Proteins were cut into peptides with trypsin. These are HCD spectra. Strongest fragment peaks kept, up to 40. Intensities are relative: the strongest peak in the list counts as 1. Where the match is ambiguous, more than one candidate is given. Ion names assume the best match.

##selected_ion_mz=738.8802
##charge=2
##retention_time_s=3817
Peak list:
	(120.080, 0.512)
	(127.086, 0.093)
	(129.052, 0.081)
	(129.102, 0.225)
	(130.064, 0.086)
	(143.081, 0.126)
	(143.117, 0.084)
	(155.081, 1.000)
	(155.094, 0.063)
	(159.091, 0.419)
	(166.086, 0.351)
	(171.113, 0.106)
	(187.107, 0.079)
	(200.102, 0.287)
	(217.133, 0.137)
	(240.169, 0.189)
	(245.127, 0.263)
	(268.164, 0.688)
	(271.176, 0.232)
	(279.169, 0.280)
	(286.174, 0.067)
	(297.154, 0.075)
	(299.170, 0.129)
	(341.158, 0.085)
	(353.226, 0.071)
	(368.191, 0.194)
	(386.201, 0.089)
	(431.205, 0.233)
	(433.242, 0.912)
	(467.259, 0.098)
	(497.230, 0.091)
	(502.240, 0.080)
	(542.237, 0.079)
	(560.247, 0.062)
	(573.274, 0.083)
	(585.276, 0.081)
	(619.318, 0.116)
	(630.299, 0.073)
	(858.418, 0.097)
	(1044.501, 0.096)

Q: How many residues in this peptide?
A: Residue count: 14.

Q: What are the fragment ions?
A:
* 166.086 = y1 +F
* 279.169 = y2 +L
* 433.242 = y4 +PG
* 619.318 = y5 +W
* 143.081 = b2 +AA
* 200.102 = b3 +G
* 299.170 = b4 +V
* 386.201 = b5 +S
* 1044.501 = b10
* 368.191 = b5-H2O
* 467.259 = b6-H2O
* 271.176 = a4
* 127.086 = internal-PG-CO
* 143.117 = internal-GL-CO
* 155.081 = internal-PG
* 171.113 = internal-GL
* 187.107 = internal-VS
* 217.133 = internal-PF-CO
* 245.127 = internal-PF
* 268.164 = internal-PGL
* 286.174 = internal-VSV
* 341.158 = internal-WPG
* 431.205 = internal-PFW
* 560.247 = internal-EPFW
* 585.276 = internal-PFWPG
* 120.080 = immonium F
* 159.091 = immonium W

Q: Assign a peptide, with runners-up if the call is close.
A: AAGVSVEPFWPGLF, very high, 99%

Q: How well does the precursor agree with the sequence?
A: theoretical_mz=738.8797; error=+0.6 ppm.

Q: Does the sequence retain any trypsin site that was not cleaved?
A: No missed cleavages.